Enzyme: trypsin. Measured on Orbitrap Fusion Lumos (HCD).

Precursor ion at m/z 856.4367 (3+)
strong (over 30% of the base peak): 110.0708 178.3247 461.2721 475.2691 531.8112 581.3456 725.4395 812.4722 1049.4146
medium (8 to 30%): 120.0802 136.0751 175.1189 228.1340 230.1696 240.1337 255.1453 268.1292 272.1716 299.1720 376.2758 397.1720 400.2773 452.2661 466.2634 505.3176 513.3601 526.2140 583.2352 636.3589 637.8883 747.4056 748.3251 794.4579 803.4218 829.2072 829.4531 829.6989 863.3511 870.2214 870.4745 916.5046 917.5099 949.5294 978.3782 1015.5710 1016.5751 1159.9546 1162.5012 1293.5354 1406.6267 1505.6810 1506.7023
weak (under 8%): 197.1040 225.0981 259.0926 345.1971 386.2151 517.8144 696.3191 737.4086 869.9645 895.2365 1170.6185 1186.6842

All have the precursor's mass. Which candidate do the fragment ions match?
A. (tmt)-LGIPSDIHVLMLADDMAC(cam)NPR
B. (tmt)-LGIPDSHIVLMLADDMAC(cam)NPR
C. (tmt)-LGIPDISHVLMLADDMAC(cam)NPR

B - (tmt)-LGIPDSHIVLMLADDMAC(cam)NPR. Matching b and y ions: 17 for A, 20 for B and 17 for C.

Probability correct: 99%
What each peak is:
110.07  Imm-H
175.12  y1
197.10  int(SH-CO)
225.10  int(SH)
230.17  whole tag
255.15  y2-NH3
272.17  y2
386.22  y3
400.28  b2
466.26  b7-H2O^2
475.27  b7^2
513.36  b3
531.81  b8^2
581.35  b9^2
637.89  b10^2
725.44  b5
748.33  y6
794.46  b6-H2O
812.47  b6
863.35  y7
949.53  b7
978.38  y8
1049.41  y9
1162.50  y10
1293.54  y11
1406.63  y12
1505.68  y13